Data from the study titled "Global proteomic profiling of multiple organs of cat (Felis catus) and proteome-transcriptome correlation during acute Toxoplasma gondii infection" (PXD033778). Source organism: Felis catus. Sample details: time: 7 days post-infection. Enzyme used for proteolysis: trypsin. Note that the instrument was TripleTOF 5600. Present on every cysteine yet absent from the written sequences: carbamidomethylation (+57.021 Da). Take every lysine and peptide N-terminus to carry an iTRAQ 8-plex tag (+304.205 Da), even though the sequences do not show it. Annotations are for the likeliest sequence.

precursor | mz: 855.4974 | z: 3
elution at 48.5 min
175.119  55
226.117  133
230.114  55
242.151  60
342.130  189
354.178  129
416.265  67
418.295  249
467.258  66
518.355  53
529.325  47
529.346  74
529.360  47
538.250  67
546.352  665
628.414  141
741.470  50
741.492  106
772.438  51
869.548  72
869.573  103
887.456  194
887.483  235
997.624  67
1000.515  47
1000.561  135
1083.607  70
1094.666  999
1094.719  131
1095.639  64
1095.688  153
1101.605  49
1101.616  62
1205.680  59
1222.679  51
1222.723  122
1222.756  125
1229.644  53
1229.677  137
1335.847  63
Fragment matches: 175.119 (y1 +R) | 416.265 (y3 +QL) | 529.346 (y4 +L) | 628.414 (y5 +V) | 741.492 (y6 +L) | 869.548 (y7 +Q) | 997.624 (y8 +Q) | 1094.666 (y9 +P) | 1222.723 (y10 +Q) | 418.295 (b1 +L) | 546.352 (b2 +Q) | 772.438 (b4 +PE) | 887.483 (b5 +D) | 1000.561 (b6 +I) | 1101.605 (b7 +T) | 1229.677 (b8 +Q) | 1205.680 (y10-17) | 529.325 (b2-17) | 1083.607 (b7-18) | 518.355 (a2) | 226.117 (internal-QP) | 230.114 (internal-TQ) | 242.151 (internal-QI) | 342.130 (internal-PED) | 354.178 (internal-QPQ) | 467.258 (internal-QIQP)
Shortlist:
#1 LQPEDITQIQPQQLVLQLR, 99%
Chemical formula: C107[13C]7H194N31[15N]O34; Theoretical neutral mass: 2563.4640 Da; Intensity explained: 77%; Bond coverage: 16 of 18; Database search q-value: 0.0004; Protein match: Integrin beta-1 (ITGB1, P53713); Location: 106-124; Organism: Felis catus